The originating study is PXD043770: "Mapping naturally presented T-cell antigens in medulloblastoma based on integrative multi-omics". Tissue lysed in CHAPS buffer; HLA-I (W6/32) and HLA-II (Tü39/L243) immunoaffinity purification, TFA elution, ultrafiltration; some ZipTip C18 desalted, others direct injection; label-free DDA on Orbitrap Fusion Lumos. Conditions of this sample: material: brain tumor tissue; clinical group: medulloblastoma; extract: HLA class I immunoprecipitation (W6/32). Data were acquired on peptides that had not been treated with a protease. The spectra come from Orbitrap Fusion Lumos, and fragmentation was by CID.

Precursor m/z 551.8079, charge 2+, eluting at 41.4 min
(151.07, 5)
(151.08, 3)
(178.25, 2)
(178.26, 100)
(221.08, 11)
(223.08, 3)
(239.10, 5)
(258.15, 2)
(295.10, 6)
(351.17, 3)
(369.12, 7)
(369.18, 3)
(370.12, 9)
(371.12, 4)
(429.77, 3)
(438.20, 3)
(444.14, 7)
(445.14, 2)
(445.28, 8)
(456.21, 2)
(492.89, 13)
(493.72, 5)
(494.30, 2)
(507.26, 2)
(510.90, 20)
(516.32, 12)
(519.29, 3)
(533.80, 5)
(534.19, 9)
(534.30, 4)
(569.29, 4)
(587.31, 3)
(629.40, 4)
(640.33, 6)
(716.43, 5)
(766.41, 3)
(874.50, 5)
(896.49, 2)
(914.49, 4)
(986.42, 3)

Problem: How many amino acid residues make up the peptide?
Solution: A total of 11 residues.

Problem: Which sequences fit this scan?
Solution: EVSASLAKQGL
Posterior probability: 0.99
Lower-ranked matches: none

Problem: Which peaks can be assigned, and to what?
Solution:
445.28 → y4
516.32 → y5
629.40 → y6
716.43 → y7
874.50 → y9
587.31 → b6
914.49 → b9
369.18 → b4-H2O
456.21 → b5-H2O
569.29 → b6-H2O
640.33 → b7-H2O
896.49 → b9-H2O

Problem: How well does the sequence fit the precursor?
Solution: By calculation the m/z is 551.8088, which means an error of -1.6 ppm.

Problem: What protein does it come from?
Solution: Microtubule-associated protein tau (MAPT, P10636), residues 748 to 758.

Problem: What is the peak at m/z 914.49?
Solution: The peak at m/z 914.49 is the ion b9, which here means the first 9 residues (EVSASLAKQ), charge 1+.

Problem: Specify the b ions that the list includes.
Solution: b6 and b9.